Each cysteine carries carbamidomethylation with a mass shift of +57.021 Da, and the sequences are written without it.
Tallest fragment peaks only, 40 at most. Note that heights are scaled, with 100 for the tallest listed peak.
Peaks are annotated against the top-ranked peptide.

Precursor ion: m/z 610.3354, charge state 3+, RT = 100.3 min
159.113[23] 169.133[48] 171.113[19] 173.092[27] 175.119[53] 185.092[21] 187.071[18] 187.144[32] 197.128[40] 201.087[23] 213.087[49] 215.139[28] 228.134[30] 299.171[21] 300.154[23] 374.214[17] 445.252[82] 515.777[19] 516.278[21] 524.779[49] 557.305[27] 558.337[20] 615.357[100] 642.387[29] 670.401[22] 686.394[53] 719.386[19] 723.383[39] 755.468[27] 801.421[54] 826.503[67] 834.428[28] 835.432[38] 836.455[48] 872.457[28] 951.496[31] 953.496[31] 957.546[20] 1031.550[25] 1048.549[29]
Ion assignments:
175.119: y1
374.214: y3
445.252: y4
558.337: y5
615.357: y6
686.394: y7
801.421: y8
872.457: y9
642.387: b6
755.468: b7
826.503: b8
957.546: b9
719.386: b15-H2O²⁺
171.113: int GI
187.071: int AD
187.144: int LT-CO
197.128: int LT-H2O
215.139: int LT
300.154: int DLA
ID: KLALTDLAMADAGIAQAR [99%]
Chemical formula: C78H137N23O25S; Calculated mass: 1827.9877 Da; Intensity explained: 53%; Bonds covered: 11 of 17; Protein: Multidrug resistance efflux pump, putative (SPO0645, Q5LVQ5); Position in protein: 129-146; Species: Ruegeria pomeroyi

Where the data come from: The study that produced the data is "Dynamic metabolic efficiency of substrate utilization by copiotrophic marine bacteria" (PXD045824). Organisms in this study: Alteromonas macleodii and Ruegeria pomeroyi DSS-3. Conditions of this sample: strain: DSS-3; material: cells; medium: glucose + acetate. The enzyme used for digestion was trypsin. Instrument = Orbitrap Fusion.